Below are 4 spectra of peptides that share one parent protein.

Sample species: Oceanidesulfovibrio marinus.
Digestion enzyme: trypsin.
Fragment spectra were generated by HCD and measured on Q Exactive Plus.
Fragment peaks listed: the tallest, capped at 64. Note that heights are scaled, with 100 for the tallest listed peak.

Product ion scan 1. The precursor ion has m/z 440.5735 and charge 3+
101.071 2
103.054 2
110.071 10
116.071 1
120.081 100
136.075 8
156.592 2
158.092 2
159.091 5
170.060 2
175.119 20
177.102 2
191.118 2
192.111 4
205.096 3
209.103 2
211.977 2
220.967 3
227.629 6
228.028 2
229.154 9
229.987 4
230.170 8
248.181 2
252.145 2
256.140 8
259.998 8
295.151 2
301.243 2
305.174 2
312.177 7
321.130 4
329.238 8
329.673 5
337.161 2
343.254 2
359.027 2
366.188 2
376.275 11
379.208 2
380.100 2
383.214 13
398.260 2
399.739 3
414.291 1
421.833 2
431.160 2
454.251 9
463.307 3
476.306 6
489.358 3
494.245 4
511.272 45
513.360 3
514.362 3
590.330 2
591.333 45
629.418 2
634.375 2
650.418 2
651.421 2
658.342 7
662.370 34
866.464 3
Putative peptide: (tmt)-VFDAFGAAHR
Confidence: 0.99
Next best: n/a
What each peak is:
110.071: imm H
120.081: imm F
156.592: y2²⁺
158.092: y1-NH3
175.119: y1
177.102: int FG-CO
192.111: y3²⁺
205.096: int FG
209.103: int AH
227.629: y4²⁺
230.170: intact tag
256.140: y5²⁺
295.151: y2-NH3
301.243: a1
312.177: y2
329.238: b1
329.673: y6²⁺
337.161: int GAAH
366.188: y3-NH3
383.214: y3
454.251: y4
476.306: b2
494.245: y5-NH3
511.272: y5
591.333: b3
634.375: a4
658.342: y6
662.370: b4
866.464: b6

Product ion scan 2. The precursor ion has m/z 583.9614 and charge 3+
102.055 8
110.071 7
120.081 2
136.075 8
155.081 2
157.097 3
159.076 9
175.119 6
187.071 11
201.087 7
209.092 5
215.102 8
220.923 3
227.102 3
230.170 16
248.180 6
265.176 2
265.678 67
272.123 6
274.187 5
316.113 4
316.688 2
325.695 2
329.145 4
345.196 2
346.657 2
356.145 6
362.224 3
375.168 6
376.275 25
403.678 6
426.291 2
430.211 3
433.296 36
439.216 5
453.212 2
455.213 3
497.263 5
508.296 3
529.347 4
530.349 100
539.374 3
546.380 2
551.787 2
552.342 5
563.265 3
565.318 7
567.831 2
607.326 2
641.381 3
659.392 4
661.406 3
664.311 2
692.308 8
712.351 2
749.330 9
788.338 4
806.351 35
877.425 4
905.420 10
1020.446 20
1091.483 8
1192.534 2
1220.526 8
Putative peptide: (tmt)-DW(diox)EGGVDAEPGK(tmt)
Confidence: 0.90
Next best: n/a
What each peak is:
102.055: imm E
155.081: int PG
157.097: int GV
159.076: int EG-CO
187.071: int EG
201.087: int AE
209.092: int EP-H2O
215.102: int VD
227.102: int EP
230.170: intact tag
265.678: y3²⁺
272.123: int GVD
316.113: int DAE
329.145: int GGVD
345.196: b1
376.275: y1
433.296: y2
530.349: y3
563.265: b2
641.381: y4-H2O
659.392: y4
664.311: a3
692.308: b3
749.330: b4
788.338: b5-H2O
806.351: b5
877.425: a6
905.420: b6
1020.446: b7
1091.483: b8
1192.534: a9
1220.526: b9

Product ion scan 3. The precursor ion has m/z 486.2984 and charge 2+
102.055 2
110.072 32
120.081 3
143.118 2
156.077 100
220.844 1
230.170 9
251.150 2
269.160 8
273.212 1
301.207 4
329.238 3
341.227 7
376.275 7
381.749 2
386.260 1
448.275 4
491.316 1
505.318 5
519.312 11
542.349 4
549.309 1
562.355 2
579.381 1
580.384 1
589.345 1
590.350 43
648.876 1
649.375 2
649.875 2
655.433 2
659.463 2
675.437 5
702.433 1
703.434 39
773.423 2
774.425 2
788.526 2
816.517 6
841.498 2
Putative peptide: (tmt)-AFAALIH
Confidence: 0.98
Next best: n/a
What each peak is:
110.072: imm H
120.081: imm F
156.077: y1
230.170: intact tag
251.150: y2-H2O
269.160: y2
273.212: a1
301.207: b1
448.275: b2
491.316: a3
519.312: b3
562.355: a4
590.350: b4
675.437: a5
703.434: b5
788.526: a6
816.517: b6

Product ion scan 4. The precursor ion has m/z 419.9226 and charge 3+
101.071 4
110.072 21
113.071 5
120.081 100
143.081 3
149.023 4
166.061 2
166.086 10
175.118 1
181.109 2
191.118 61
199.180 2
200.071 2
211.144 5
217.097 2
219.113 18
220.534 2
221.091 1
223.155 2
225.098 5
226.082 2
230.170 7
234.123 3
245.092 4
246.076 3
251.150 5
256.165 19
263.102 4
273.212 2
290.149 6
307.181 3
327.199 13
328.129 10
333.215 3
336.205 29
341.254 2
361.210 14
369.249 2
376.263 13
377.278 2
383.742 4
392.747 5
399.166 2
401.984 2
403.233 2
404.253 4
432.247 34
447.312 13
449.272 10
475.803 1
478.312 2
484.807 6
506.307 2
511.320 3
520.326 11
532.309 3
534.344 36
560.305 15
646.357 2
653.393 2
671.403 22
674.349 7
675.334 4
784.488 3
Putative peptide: AFAALIHSAK(tmt)
Confidence: 0.99
Next best: n/a
What each peak is:
110.072: imm H
120.081: imm F
143.081: int AA
191.118: a2
219.113: b2
223.155: int IH-CO
225.098: int HS
230.170: intact tag
251.150: int IH
256.165: int AAL
290.149: b3
327.199: y4-H2O²⁺
336.205: y4²⁺
369.249: int AALI
383.742: y5-H2O²⁺
392.747: y5²⁺
403.233: int FAAL
447.312: y2
475.803: y7-H2O²⁺
484.807: y7²⁺
511.320: y8-H2O²⁺
520.326: y8²⁺
534.344: y3
653.393: y4-H2O
671.403: y4
784.488: y5

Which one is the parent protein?
Phosphoglycerate kinase (pgk, A0A6P1ZLI5).

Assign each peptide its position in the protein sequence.
DWEGGVDAEPGK (94-105), VFDAFGAAHR (137-146), AFAALIH (298-304), AFAALIHSAK (298-307).

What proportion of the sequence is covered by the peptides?
8%, that is 32 of 392 residues.